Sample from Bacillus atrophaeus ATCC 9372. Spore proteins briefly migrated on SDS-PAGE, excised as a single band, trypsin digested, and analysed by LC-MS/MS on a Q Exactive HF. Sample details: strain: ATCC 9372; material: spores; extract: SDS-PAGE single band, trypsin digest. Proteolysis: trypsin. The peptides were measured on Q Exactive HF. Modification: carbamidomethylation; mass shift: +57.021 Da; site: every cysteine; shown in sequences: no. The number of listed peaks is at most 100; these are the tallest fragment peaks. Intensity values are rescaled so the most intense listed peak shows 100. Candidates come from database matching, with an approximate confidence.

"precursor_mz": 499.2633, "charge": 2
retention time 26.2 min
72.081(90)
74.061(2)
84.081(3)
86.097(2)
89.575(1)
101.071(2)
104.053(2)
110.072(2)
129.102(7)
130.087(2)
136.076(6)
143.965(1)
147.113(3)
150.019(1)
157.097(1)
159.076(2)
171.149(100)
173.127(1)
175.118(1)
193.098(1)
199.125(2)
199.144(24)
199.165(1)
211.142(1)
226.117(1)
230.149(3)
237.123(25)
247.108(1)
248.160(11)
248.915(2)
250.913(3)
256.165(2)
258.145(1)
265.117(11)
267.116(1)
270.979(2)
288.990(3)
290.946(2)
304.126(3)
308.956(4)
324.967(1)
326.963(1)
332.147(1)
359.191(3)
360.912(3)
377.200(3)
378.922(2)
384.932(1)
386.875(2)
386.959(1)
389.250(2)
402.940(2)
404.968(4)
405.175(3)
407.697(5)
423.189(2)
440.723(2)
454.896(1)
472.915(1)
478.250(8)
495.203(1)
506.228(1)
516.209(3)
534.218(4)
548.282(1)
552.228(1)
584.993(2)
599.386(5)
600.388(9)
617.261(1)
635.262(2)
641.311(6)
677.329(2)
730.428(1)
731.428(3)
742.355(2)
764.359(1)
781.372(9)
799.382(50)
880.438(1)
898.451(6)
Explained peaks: imm. V = 72.081, imm. T = 74.061, imm. K-NH3 = 84.081, y1-H2O = 129.102, y1-NH3 = 130.087, imm. Y = 136.076, y1 = 147.113, internal VG = 157.097, internal GT = 159.076, a2 = 171.149, b2 = 199.144, y2-H2O = 230.149, internal TY-CO = 237.123, internal TY-H2O = 247.108, y2 = 248.160, b3 = 256.165, internal VGT = 258.145, internal TY = 265.117, internal TET = 332.147, y3-H2O = 359.191, y3 = 377.200, internal GTYT = 423.189, y8-H2O^2+ = 440.723, y4 = 478.250, y5 = 641.311, y6 = 742.355, y7-H2O = 781.372, y7 = 799.382, y8-H2O = 880.438, y8 = 898.451
Ranked matches:
1. VVGTYTETK | very high
Mods: none
Precursor error: -0.7 ppm
Matched intensity: 78%
Bond coverage: 8 of 8